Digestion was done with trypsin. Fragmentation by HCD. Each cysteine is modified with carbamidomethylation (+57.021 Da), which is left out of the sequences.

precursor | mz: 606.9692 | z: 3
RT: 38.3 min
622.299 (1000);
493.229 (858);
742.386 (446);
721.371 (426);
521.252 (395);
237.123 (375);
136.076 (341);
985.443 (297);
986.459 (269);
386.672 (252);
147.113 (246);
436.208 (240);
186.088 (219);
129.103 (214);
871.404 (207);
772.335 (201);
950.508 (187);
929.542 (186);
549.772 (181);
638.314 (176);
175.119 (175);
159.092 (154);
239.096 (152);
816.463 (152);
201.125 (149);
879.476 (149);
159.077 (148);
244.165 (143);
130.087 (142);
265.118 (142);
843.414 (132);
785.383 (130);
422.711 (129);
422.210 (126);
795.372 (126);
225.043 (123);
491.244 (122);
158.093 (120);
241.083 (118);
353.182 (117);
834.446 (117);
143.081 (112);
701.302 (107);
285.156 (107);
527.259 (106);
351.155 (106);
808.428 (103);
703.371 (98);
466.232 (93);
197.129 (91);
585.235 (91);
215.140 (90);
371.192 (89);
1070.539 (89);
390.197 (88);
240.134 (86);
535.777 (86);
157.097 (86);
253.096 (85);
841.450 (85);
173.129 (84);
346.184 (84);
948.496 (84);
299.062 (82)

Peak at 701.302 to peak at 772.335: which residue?
Here the gap is 71.033, a match for alanine (A) with its residue mass of 71.037.

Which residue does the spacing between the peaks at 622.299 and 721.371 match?
With a residue mass of 99.068, valine (V) matches the gap of 99.072.

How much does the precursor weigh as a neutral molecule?
The neutral mass is 1817.886 Da, from (m/z − 1.00728) × 3.

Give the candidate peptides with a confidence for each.
HDRYEAVNLVTGSMAR (secure, 99%)

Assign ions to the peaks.
- imm(Y), 136.08
- y1-NH3, 158.09
- internal-TG, 159.08
- internal-VT-CO, 173.13
- y1, 175.12
- internal-VT, 201.13
- b2, 253.10
- internal-AVN, 285.16
- b5++, 351.16
- b6++, 386.67
- b7++, 436.21
- b8++, 493.23
- y5, 521.25
- b9++, 549.77
- y6, 622.30
- b5, 701.30
- y7, 721.37
- b6, 772.34
- y8, 834.45
- a7, 843.41
- b7, 871.40
- y9, 948.50
- b8, 985.44